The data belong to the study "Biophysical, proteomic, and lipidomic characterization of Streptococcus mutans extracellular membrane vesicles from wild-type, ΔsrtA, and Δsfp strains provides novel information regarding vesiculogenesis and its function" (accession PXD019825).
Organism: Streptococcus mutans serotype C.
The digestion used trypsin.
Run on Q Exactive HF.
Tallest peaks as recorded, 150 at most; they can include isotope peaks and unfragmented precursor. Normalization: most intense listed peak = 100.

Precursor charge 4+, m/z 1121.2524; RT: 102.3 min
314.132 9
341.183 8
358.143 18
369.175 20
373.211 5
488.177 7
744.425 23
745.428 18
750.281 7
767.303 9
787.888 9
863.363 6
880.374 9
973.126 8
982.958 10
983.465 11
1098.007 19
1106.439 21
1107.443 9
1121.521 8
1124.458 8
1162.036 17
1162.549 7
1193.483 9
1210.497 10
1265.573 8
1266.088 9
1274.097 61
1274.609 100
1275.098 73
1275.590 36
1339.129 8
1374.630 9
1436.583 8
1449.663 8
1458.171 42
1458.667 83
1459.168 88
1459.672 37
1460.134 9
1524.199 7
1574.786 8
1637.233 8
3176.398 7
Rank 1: QNFDFDLNESPEMPAAEPQQTQSSSEPQQSAFGDWNLRR (prob. 60%)
Observed mass: 4480.980 Da
Peaks accounted for: 744.425: y5, 1574.786: y13, 787.888: y13^2, 982.958: y17^2, 1274.097: y22^2, 1458.171: y26^2, 767.303: b6, 880.374: b7 +L, 1210.497: b10 +NES, 1436.583: b12 +PE, 1265.573: y22-17^2, 1449.663: y26-17^2, 488.177: b4-17, 750.281: b6-17, 863.363: b7-17, 1106.439: b9-17, 1193.483: b10-17, 314.132: internal ESP, 358.143: internal PEM, 369.175: internal PAAE, 745.428: y5 isotope, 983.465: y17^2 isotope, 1107.443: b9-17 isotope, 1274.609: y22^2 isotope, 1458.667: y26^2 isotope, 1459.168: y26^2 2nd isotope, 1459.672: y26^2 3rd isotope